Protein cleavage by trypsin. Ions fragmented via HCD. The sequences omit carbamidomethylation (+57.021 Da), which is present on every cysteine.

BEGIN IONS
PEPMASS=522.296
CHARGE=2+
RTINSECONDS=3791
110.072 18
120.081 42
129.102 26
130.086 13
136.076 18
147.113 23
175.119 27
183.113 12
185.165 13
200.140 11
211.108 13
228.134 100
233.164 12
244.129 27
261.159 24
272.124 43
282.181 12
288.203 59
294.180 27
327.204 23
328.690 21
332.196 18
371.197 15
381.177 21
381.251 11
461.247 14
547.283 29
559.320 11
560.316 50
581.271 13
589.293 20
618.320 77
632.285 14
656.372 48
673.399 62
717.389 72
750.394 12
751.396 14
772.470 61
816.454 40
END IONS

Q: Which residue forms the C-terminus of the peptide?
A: Arginine, written R.

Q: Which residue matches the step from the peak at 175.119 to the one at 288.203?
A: Observed 113.084, residue mass 113.084, matched to leucine or isoleucine (L/I).

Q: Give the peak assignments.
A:
y1 +R	175.119
y2 +L	288.203
y5 +GSD	547.283
y6 +A	618.320
y7 +V	717.389
y8 +V	816.454
b2 +LN	228.134
b3 +V	327.204
b2-NH3	211.108
a2	200.140

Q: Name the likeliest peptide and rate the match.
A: LNVVAGSDLR (confidence 99%)

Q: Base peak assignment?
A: The ion observed at m/z 228.134 is b2. It represents the first 2 residues (LN), charge 1+.